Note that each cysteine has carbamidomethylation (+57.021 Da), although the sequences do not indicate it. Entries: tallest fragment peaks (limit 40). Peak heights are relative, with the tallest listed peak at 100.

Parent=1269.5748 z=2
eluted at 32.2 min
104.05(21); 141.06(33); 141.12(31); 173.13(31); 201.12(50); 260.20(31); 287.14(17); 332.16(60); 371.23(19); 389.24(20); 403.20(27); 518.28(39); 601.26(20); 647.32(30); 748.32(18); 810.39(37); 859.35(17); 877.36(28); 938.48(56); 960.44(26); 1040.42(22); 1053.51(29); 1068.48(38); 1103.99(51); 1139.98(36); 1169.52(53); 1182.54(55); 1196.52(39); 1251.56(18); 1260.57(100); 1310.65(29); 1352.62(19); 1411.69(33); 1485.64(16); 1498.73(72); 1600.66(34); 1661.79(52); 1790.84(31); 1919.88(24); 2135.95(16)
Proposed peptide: SLMASEEEYSTKEDKYEEEIK (0.99)
Modified residues: none
Formula: C108H168N24O44S
Calculated monoisotopic mass: 2537.1367 Da
Matched intensity: 91%
Bond coverage: 18 of 20
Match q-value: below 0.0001
Peak labels: parent-H2O^2+ (1260.57); y12 (1498.73); b3 (332.16); y7 (938.48); y9 (1182.54); y19^2+ (1169.52); y13 (1661.79); y18^2+ (1103.99); b2 (201.12); y4 (518.28); b20^2+ (1196.52); y17^2+ (1068.48); y6 (810.39); b19^2+ (1139.98); b14 (1600.66); y11 (1411.69); y14 (1790.84); a2 (173.13); y2 (260.20); y5 (647.32); y8 (1053.51); y10 (1310.65); b8 (877.36); b4 (403.20); y15^2+ (960.44); y15 (1919.88); b9 (1040.42); immonium M (104.05); b6-H2O (601.26); y3 (389.24); y3-H2O (371.23); b7 (748.32); b8-H2O (859.35); y17 (2135.95); b13 (1485.64)

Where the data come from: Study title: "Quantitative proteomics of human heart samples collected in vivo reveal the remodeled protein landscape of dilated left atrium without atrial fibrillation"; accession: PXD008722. The sample was obtained from Homo sapiens. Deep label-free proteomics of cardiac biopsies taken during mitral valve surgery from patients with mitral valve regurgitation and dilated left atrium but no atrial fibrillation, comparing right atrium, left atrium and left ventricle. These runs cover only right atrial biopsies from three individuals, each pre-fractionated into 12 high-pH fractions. Protease used: trypsin. Measured on Q Exactive (HCD).